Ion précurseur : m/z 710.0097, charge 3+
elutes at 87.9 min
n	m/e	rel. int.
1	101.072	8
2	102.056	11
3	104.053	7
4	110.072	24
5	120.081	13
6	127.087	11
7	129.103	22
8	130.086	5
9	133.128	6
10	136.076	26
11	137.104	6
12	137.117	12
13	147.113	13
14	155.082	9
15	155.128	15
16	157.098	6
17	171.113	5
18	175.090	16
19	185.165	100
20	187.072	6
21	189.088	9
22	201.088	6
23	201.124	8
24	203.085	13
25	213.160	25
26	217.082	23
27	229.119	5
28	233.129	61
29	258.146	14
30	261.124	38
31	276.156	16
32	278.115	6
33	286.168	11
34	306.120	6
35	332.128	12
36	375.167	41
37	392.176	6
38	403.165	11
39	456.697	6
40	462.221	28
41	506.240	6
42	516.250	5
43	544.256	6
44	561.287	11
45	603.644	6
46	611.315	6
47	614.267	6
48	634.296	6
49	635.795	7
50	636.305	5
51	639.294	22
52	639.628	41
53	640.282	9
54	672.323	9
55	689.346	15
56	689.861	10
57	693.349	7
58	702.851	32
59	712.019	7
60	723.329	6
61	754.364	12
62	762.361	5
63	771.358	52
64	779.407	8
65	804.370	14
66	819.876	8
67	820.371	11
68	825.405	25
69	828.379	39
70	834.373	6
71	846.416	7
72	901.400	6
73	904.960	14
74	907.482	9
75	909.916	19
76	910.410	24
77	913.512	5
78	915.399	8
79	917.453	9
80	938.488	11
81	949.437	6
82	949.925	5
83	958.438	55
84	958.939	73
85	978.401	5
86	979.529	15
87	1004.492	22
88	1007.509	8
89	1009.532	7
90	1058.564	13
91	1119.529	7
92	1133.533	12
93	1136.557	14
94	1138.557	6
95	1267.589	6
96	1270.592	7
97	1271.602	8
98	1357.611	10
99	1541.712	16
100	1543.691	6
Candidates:
* VIPYNPSSHESLDQVGEEK	secure, 99%
Modified residues: none | Theoretical neutral mass: 2127.0120 Da | Precursor mass error: -2.2 ppm | From protein: Protein kinase C iota type (PRKCI, P41743) | Organism: Homo sapiens | Neutral mass: 2127.007 Da | Order taken from the database: V1-I2, P6-S8, G16-E17
Peaks accounted for:
m/z 101.072: Imm-Q
m/z 102.056: Imm-E
m/z 110.072: Imm-H
m/z 129.103: y1-H2O
m/z 130.086: y1-NH3
m/z 136.076: Imm-Y
m/z 147.113: y1
m/z 157.098: int(VG)
m/z 185.165: a2
m/z 187.072: int(GE)
m/z 189.088: int(ES-CO)
m/z 201.124: int(SL)
m/z 213.160: b2
m/z 217.082: int(ES)
m/z 229.119: int(LD)
m/z 233.129: int(PY-CO)
m/z 258.146: y2-H2O
m/z 261.124: int(PY)
m/z 276.156: y2
m/z 278.115: int(YN)
m/z 375.167: int(PYN)
m/z 462.221: y4
m/z 561.287: y5
m/z 635.795: y11 2+
m/z 639.294: y17 3+
m/z 639.628: y17 3+ 13C
m/z 672.323: y6-NH3
m/z 689.346: y6
m/z 762.361: y14-H2O 2+
m/z 771.358: y14 2+
m/z 804.370: y7
m/z 828.379: y15 2+
m/z 901.400: y16-NH3 2+
m/z 909.916: y16 2+
m/z 910.410: y16 2+ 13C
m/z 917.453: y8
m/z 949.437: y17-H2O 2+
m/z 949.925: y17-NH3 2+
m/z 958.438: y17 2+
m/z 958.939: y17 2+ 13C
m/z 1004.492: y9
m/z 1133.533: y10
m/z 1270.592: y11
m/z 1271.602: y11 13C
m/z 1541.712: y14

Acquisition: Species: Homo sapiens. Recorded for this sample: material: cultured cells; method: SILAC triplex (light, medium, heavy), Q Exactive HCD DDA; mixed cell types: embryonic stem cells, embryonic stem cell-derived MSC, bone marrow-derived MSC; extract: nuclear protein fraction; fraction: 2. The technique used to fragment the peptides was HCD.